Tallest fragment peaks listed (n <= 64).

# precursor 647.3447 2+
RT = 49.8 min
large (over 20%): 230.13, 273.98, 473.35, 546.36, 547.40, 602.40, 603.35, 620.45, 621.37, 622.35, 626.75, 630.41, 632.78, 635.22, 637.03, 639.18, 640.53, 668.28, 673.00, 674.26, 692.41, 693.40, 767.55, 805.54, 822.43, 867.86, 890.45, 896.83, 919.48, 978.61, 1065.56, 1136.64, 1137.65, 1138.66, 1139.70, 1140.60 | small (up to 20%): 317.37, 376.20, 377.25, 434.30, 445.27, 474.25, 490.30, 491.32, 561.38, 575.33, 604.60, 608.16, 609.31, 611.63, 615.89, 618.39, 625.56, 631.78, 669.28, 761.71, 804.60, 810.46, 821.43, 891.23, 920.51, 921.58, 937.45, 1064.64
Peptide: no confident match

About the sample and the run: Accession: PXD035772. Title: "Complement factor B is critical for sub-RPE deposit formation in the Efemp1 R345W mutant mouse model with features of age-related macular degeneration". The sample was prepared from Mus musculus. Digestion protease: trypsin. For these measurements the instrument was Orbitrap Fusion Lumos and fragmentation was done by CID. MS2 resolution: low (0.5 m/z tolerance).